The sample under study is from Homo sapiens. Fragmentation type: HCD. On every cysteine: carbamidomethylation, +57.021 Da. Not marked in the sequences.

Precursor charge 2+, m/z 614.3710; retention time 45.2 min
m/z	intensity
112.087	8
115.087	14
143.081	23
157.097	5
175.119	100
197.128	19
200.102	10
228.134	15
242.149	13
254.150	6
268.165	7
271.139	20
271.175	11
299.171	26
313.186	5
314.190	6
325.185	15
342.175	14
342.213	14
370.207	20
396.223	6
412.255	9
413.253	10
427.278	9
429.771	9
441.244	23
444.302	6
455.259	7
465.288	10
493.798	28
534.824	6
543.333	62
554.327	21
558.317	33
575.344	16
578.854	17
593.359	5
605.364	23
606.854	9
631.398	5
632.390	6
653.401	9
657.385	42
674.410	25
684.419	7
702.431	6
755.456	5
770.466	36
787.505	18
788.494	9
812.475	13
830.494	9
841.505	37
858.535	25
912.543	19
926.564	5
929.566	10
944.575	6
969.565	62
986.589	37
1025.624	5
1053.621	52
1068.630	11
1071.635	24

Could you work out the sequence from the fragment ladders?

The precursor has m/z 614.3710 and charge 2+, which gives a neutral mass of 1226.727 Da.

Starting from water plus a proton (19.018), the y series reads from the C-terminus:
y1 175.119: +156.101 = R
y3 444.302: +269.183 = maybe L/I + R; order not shown
y4 575.344: +131.042 = M
y5 674.410: +99.066 = V
y7 858.535: +184.125 = maybe A + L/I; order not shown
y8 929.566: +71.031 = A
y9 986.589: +57.023 = G
Going from the last y ion to the whole peptide (MH+): 241.15 = maybe L/I + Q; order not shown

b ions: N-terminus first, starting mass one proton (1.007):
b2 143.081: +142.074 = perhaps A + A
b3 242.149: +99.068 = V
b4 299.171: +57.022 = G
b5 370.207: +71.036 = A
b6 441.244: +71.037 = A
b7 554.327: +113.083 = L/I
b8 653.401: +99.074 = V
b(n) 1053.621: +400.220 = a gap, not read here
From the final b ion to the full peptide (MH+, water subtracted): 156.10 = R

That gives [gap 142.074]VGAALVM[gap 269.183]R; these steps do not settle the rest. L is written for L/I.

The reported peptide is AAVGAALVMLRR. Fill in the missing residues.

142.074 Da is AA, whose residues add up to 142.074.
269.183 Da is LR, whose residues add up to 269.185.
Its calculated mass is 1226.728 Da, and the precursor gives 1226.727.

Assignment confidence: 0.99
Explained peaks: 175.119 [y1]; 444.302 [y3]; 575.344 [y4]; 674.410 [y5]; 858.535 [y7]; 429.771 [y7^2]; 929.566 [y8]; 465.288 [y8^2]; 986.589 [y9]; 493.798 [y9^2]; 543.333 [y10^2]; 578.854 [y11^2]; 143.081 [b2]; 242.149 [b3]; 299.171 [b4]; 370.207 [b5]; 441.244 [b6]; 554.327 [b7]; 653.401 [b8]; 1053.621 [b11]; 314.190 [y2-NH3]; 427.278 [y3-NH3]; 558.317 [y4-NH3]; 657.385 [y5-NH3]; 770.466 [y6-NH3]; 841.505 [y7-NH3]; 912.543 [y8-NH3]; 969.565 [y9-NH3]; 1068.630 [y10-NH3]; 534.824 [y10-NH3^2]; 115.087 [a2]; 271.175 [a4]; 342.213 [a5]; 413.253 [a6]; 1025.624 [a11]; 605.364 [prec-H2O^2]; 157.097 [int. VG]; 200.102 [int. GAA]; 228.134 [int. AVG]; 313.186 [int. GAAL]; 112.087 [imm. R-NH3]